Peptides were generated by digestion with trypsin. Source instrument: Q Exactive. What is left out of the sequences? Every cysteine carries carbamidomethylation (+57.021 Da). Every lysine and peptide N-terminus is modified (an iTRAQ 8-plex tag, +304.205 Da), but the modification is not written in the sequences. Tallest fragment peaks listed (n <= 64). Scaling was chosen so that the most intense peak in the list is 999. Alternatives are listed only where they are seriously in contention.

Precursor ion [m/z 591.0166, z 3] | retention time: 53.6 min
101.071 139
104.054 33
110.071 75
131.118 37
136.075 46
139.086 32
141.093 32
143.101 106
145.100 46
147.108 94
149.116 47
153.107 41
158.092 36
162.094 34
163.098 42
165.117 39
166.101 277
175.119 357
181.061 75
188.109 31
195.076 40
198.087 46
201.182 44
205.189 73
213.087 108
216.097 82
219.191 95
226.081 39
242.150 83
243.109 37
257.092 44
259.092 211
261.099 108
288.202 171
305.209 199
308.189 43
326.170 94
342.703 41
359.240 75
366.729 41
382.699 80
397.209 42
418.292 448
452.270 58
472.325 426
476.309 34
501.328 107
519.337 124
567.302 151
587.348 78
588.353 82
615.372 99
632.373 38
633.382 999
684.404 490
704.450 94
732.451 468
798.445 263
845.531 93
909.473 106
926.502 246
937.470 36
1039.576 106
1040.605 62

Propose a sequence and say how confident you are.
ITNVLQNPDLALR 0.99

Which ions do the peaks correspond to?
y1 +R at 175.119; y2 +L at 288.202; y3 +A at 359.240; y4 +L at 472.325; y5 +D at 587.348; y6 +P at 684.404; y6^2 at 342.703; y7 +N at 798.445; y8 +Q at 926.502; y9 +L at 1039.576; b1 +I at 418.292; b2 +T at 519.337; b3 +N at 633.382; b4 +V at 732.451; b5 +L at 845.531; y1-NH3 at 158.092; y8-NH3 at 909.473; b2-H2O at 501.328; b3-H2O at 615.372; internal TN-H2O at 198.087; internal PD at 213.087; internal TN at 216.097; internal LQ at 242.150; internal QN at 243.109; internal PDL at 326.170; internal PDLA at 397.209; immonium Q at 101.071; tag ion at 305.209